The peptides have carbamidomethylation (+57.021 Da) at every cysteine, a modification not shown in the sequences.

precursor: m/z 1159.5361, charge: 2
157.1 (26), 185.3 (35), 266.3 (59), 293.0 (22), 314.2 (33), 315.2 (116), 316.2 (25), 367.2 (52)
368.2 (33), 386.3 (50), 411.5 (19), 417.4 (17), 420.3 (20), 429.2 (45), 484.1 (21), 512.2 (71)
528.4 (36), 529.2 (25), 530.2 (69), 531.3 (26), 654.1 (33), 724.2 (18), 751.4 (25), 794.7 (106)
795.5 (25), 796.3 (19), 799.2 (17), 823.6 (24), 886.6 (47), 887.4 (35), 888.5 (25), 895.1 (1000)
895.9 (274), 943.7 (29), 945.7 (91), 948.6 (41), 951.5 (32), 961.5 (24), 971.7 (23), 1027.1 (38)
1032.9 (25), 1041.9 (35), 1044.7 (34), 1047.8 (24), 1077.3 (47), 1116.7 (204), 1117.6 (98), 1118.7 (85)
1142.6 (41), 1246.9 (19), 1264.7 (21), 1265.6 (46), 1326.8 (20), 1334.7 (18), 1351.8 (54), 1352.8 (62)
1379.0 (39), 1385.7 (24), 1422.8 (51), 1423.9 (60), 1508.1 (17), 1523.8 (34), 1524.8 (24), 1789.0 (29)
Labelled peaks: 157.1: a2, 185.3: b2, 314.2: b3, 315.2: y3, 386.3: y4, 429.2: b4, 512.2: b5-H2O, 528.4: y6, 530.2: b5, 531.3: b5 13C, 888.5: y10, 895.1: y20++, 945.7: y21++, 1264.7: y14, 1334.7: y15-NH3, 1422.8: y16, 1523.8: y17, 1524.8: y17 13C, 1789.0: y20
Likeliest peptide: [Acetyl]-AAEDTPPATASSDSSSTTAAAAPAK (prob. 85%)
Modifications: acetylation on the N-terminus
Calculated monoisotopic mass: 2317.0557 Da
Matched intensity: 47%
Cleavages seen: 11 of 24
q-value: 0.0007
Order not shown by the fragments: A1-A2, P6-A8, A10-S11, S12-S15, S16-A19, P23-K25

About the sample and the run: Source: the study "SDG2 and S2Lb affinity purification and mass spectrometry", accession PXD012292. The sample analysed here came from Arabidopsis thaliana. Sample conditions: material: seedlings; time: 10 days old. The protein sample was treated with trypsin for digestion. Measurements were performed with Orbitrap Fusion as the instrument. Expect fragment mass errors of up to 0.5 m/z.